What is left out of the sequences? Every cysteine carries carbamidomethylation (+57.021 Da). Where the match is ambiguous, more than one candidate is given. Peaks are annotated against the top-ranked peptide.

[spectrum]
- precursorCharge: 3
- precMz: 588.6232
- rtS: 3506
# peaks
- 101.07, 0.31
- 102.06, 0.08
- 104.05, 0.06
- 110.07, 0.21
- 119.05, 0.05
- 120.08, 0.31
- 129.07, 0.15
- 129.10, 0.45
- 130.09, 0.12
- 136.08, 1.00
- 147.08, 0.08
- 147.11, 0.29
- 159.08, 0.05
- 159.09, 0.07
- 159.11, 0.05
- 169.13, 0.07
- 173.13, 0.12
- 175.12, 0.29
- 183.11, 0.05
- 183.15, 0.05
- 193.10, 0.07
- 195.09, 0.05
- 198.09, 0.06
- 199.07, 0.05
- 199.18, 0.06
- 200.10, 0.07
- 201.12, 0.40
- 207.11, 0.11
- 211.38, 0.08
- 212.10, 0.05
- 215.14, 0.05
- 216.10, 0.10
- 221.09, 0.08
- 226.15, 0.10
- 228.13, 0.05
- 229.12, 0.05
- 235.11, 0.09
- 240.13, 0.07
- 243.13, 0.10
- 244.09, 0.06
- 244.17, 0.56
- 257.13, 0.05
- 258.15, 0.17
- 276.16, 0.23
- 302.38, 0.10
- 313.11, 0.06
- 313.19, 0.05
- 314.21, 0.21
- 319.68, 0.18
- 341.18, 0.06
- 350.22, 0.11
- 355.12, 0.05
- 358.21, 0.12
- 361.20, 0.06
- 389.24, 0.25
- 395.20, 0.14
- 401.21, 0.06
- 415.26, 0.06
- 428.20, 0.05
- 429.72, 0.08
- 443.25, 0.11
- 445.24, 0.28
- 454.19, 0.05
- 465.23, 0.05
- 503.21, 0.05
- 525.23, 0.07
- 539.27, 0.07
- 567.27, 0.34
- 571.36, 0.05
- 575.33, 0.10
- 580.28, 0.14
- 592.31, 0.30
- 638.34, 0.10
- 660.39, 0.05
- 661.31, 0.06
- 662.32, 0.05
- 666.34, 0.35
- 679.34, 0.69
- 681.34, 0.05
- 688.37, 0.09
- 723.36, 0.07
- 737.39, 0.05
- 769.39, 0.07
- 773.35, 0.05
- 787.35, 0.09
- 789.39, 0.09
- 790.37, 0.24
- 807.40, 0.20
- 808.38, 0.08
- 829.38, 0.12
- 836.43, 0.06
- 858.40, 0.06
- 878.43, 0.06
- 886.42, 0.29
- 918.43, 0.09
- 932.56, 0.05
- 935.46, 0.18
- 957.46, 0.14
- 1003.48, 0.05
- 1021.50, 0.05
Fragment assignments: 147.11 (y1 +K) | 244.17 (y2 +P) | 358.21 (y3 +N) | 445.24 (y4 +S) | 592.31 (y5 +F) | 679.34 (y6 +S) | 807.40 (y7 +Q) | 878.43 (y8 +A) | 935.46 (y9 +G) | 350.22 (b3 +VLH) | 567.27 (b5 +GC) | 666.34 (b6 +V) | 886.42 (b8 +YG) | 957.46 (b9 +A) | 129.10 (y1-H2O) | 130.09 (y1-NH3) | 226.15 (y2-H2O) | 341.18 (y3-NH3) | 662.32 (y6-NH3) | 789.39 (y7-H2O) | 790.37 (y7-NH3) | 395.20 (y7-H2O++) | 918.43 (y9-NH3) | 539.27 (a5) | 638.34 (a6) | 129.07 (internal GA) | 193.10 (internal YG-CO) | 195.09 (internal HG) | 198.09 (internal QS-H2O) | 200.10 (internal AQ) | 207.11 (internal SF-CO) | 212.10 (internal NP) | 216.10 (internal QS) | 221.09 (internal YG) | 235.11 (internal SF) | 257.13 (internal GAQ) | 355.12 (internal HGC) | 454.19 (internal HGCV) | 101.07 (Imm-Q) | 110.07 (Imm-H) | 120.08 (Imm-F) | 136.08 (Imm-Y)
Possible peptides:
- VLHGCVYGAQSFSNPK (0.99)
Mods: only the fixed ones; Molecular formula: C78H118N22O23S; Theoretical neutral mass: 1762.8461 Da; Error: +1.0 ppm; Share of listed intensity explained: 61%; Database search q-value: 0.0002; Protein's organism: Mus musculus; Residues the ladder does not order: V1-H3, G4-C5

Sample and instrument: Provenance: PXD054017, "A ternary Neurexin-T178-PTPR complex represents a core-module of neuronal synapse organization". The study covers Mus musculus and Rattus norvegicus. Experimental condition: material: brain membrane fraction; treatment: none (input membranes); method: Q Exactive HF-X, HCD top25. For digestion, trypsin was used. Fragmentation technique: HCD.